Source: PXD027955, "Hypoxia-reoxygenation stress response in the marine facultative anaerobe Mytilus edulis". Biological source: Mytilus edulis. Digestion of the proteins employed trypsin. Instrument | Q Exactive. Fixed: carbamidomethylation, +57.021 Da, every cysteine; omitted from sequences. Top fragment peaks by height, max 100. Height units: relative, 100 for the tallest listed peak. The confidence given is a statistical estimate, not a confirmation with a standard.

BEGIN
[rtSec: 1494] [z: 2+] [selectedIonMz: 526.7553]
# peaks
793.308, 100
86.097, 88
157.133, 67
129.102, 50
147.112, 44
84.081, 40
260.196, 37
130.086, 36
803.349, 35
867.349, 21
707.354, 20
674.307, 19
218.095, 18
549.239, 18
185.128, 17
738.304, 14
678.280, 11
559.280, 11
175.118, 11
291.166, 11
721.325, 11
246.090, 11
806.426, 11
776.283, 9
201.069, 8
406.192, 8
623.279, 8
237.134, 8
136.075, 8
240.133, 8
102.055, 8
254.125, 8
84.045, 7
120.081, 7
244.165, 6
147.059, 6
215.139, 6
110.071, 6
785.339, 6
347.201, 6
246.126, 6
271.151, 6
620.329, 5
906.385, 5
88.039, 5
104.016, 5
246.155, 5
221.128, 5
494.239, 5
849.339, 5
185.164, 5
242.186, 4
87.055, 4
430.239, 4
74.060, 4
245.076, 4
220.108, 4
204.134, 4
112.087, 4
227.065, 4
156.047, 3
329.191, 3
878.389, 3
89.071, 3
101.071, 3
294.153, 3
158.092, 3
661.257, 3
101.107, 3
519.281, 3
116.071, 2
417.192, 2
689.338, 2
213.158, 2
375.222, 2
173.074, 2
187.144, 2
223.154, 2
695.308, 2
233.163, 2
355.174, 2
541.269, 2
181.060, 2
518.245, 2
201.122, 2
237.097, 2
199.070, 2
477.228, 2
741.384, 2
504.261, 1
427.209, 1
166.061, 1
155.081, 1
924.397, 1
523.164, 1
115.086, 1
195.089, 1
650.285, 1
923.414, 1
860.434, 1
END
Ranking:
1. NRYDEDLK (0.99)
Explained intensity: 51%
Protein match: Adenylate cyclase type 9 (MEDL_18127, A0A8S3RER8)
Order taken from the database: N1-R2, Y3-D4
Fragment assignments: 84.045 -> imm E-H2O | 84.081 -> imm K-NH3 | 86.097 -> imm L/I | 87.055 -> a1 | 88.039 -> imm D | 101.107 -> imm K | 102.055 -> imm E | 112.087 -> imm R-NH3 | 129.102 -> y1-H2O | 130.086 -> y1-NH3 | 136.075 -> imm Y | 147.112 -> y1 | 242.186 -> y2-H2O | 254.125 -> b2-NH3 | 260.196 -> y2 | 271.151 -> b2 | 375.222 -> y3 | 417.192 -> b3-NH3 | 504.261 -> y4 | 518.245 -> p-NH3++ | 523.164 -> internal YDED | 549.239 -> b4 | 650.285 -> a5 | 661.257 -> b5-NH3 | 678.280 -> b5 | 776.283 -> b6-NH3 | 793.308 -> b6 | 906.385 -> b7